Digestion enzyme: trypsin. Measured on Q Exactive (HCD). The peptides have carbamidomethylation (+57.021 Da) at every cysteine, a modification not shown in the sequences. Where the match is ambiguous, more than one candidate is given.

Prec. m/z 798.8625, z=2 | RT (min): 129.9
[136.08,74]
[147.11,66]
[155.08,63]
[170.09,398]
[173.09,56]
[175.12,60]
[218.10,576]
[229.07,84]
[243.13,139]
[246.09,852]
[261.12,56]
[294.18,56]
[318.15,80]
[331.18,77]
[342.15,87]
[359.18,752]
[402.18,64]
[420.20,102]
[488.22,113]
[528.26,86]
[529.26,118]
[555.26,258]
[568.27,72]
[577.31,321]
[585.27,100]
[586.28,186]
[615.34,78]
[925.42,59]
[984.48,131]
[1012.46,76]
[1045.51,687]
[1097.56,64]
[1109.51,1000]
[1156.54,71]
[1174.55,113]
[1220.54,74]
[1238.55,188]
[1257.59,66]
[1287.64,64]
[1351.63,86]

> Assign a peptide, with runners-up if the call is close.
NMLEPSSNM(+15.99)PWFK
Estimated confidence: secure

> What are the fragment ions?
147.11 y1 | 218.10 a2 | 229.07 b2-NH3 | 243.13 LE internal | 246.09 b2 | 294.18 y2 | 331.18 a3 | 342.15 b3-NH3 | 359.18 b3 | 488.22 b4 | 555.26 y9^2+ | 577.31 y4 | 585.27 b5 | 925.42 y7 | 1012.46 y8 | 1045.51 y9-CH4SO | 1109.51 y9 | 1174.55 y10-CH4SO | 1220.54 y10-H2O | 1238.55 y10 | 1287.64 y11-CH4SO | 1351.63 y11

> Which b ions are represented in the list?
b2, b3, b4 and b5.

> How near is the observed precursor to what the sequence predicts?
The computed m/z is 798.8629; the error is therefore -0.5 ppm.

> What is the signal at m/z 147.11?
m/z 147.11 is labelled y1, which refers to the last residue (K), charge 1+.